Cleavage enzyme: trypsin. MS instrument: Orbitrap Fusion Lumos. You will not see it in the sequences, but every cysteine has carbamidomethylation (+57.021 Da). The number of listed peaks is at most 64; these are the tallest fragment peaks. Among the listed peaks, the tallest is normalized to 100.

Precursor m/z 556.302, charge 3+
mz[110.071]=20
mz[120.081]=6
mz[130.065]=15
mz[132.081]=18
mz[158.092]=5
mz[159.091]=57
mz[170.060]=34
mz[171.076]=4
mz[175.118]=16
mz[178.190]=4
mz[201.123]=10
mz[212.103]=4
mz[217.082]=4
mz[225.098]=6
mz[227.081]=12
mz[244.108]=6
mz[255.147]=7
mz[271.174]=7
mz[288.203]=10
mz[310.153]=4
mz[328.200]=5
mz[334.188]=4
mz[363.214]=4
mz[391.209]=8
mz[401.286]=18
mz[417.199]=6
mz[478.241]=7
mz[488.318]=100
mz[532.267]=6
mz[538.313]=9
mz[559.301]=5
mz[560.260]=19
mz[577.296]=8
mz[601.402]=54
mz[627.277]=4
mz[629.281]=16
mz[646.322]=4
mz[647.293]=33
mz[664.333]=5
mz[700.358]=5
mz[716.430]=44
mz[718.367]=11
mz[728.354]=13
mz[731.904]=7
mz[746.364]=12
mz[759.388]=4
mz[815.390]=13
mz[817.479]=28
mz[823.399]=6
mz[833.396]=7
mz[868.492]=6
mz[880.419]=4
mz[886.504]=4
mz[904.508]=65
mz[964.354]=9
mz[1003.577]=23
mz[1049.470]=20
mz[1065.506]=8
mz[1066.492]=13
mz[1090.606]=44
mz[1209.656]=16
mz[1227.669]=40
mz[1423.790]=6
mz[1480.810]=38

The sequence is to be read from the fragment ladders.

For precursor m/z 556.302 and charge 3+: neutral mass 1665.884 Da.

y series | from C-terminus | start H2O + H+ (19.018):
y1 175.118: +156.100 = R
y2 288.203: +113.085 = L/I
y3 401.286: +113.083 = L/I
y4 488.318: +87.032 = S
y5 601.402: +113.084 = L/I
y6 716.430: +115.028 = D
y7 817.479: +101.049 = T
y8 904.508: +87.029 = S
y9 1003.577: +99.069 = V
y10 1090.606: +87.029 = S
y11 1227.669: +137.063 = H
y13 1423.790: +196.121 = a gap that may be P + V (this step gives no order)
y14 1480.810: +57.020 = G
Last y ion to whole peptide (MH+): 186.08 = W

The b series goes from the N-terminus, and its starting value is a proton (1.007):
b2 244.108: +243.101 = a gap that may be D + Q, or E + N, or G + W (this step gives no order)
b ion 1066.492: +822.384 = a gap of unknown composition

Sequence with mass gaps: WG<gap 196.121>HSVSTDLSLLR. Leu and Ile weigh the same, so both are written L.

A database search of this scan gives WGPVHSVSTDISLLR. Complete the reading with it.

The gap of 196.121 is PV, calculated 196.121.
Total: 1665.884 Da calculated, 1665.884 Da from the precursor.

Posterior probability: 0.99
Explained peaks:
- 175.118: y1+ +R
- 288.203: y2+ +L
- 401.286: y3+ +L
- 488.318: y4+ +S
- 601.402: y5+ +I
- 716.430: y6+ +D
- 817.479: y7+ +T
- 904.508: y8+ +S
- 1003.577: y9+ +V
- 1090.606: y10+ +S
- 1227.669: y11+ +H
- 1423.790: y13+ +PV
- 1480.810: y14+ +G
- 244.108: b2+ +WG
- 1066.492: b10+
- 158.092: y1-NH3+
- 271.174: y2-NH3+
- 886.504: y8-H2O+
- 1209.656: y11-H2O+
- 731.904: y14-H2O++
- 201.123: IS internal
- 217.082: TD internal
- 225.098: HS internal
- 334.188: PVH internal
- 391.209: GPVH internal
- 417.199: STDI internal
- 110.071: immonium H
- 159.091: immonium W